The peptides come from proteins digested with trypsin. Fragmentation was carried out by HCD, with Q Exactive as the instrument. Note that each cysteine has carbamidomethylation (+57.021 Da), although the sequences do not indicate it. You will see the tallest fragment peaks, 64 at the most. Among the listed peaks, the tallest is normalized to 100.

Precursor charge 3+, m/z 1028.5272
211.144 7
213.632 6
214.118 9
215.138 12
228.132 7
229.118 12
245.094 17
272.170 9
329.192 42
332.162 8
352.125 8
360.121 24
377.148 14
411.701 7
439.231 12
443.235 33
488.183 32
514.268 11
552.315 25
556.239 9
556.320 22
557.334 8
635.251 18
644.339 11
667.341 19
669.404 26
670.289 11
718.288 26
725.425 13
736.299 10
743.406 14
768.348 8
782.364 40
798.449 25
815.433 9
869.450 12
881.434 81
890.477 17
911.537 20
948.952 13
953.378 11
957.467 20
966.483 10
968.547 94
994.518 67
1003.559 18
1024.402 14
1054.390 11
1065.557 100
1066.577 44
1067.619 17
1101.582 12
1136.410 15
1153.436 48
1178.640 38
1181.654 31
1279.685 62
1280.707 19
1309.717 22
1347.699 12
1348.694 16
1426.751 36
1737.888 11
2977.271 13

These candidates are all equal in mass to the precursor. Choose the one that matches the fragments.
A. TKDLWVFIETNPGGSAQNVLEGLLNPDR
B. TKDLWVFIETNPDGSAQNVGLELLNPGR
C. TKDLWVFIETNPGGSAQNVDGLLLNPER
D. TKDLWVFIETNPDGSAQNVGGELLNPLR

Result: B, TKDLWVFIETNPDGSAQNVGLELLNPGR. The b and y ions that match come to 5 for A, 15 for B, 6 for C and 10 for D.

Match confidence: 90%
Explained peaks: 329.192: y3 | 443.235: y4 | 556.320: y5 | 669.404: y6 | 798.449: y7 | 911.537: y8 | 968.547: y9 | 1067.619: y10 | 1181.654: y11 | 1309.717: y12 | 644.339: b5 | 743.406: b6 | 890.477: b7 | 1003.559: b8 | 1347.699: b11 | 514.268: DLWV internal | 556.239: PDGSAQ internal | 1348.694: b11 13C